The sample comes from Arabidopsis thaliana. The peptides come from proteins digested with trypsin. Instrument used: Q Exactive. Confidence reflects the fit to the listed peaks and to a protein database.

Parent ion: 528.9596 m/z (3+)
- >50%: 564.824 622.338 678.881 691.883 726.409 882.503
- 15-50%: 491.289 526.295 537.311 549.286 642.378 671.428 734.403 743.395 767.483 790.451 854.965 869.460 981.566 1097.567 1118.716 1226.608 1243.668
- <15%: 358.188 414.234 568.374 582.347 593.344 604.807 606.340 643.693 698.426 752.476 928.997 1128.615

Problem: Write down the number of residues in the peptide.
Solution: The peptide has 13 residues.

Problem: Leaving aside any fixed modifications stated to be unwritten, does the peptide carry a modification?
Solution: Nope.

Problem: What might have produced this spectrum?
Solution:
* VELDFVDKIHEIK 0.99

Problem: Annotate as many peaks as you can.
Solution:
y8^2+: 491.289
y4: 526.295
y9^2+: 564.824
y10^2+: 622.338
y11^2+: 678.881
y12-H2O^2+: 734.403
y12^2+: 743.395
y6: 767.483
y7: 882.503
y8: 981.566
y10: 1243.668

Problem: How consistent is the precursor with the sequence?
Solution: The m/z should be 528.9592 in theory, so the error is +0.7 ppm.